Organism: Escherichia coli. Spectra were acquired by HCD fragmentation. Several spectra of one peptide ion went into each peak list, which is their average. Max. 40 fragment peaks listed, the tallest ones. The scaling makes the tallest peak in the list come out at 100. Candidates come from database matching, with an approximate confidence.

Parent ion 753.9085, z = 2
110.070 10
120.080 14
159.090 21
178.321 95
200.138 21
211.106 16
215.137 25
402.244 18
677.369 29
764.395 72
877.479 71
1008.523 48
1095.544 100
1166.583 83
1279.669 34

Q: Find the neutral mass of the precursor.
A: 1505.802 Da, which is the difference m/z − 1.00728 multiplied by 2.

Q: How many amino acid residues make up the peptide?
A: 14 residues.

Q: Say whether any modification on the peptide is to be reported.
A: No modification to report.

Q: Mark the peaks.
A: 402.244 is y4, 677.369 is y6 +FQ, 764.395 is y7 +S, 877.479 is y8 +L, 1008.523 is y9 +M, 1095.544 is y10 +S, 1166.583 is y11 +A, 1279.669 is y12 +I, 211.106 is b2-NH3, 200.138 is a2, 120.080 is imm. F

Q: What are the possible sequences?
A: INIASMLSFQGGIR
Confidence: 99%

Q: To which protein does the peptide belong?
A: 2-dehydro-3-deoxy-D-gluconate 5-dehydrogenase (kduD, P37769), residues 141 to 154.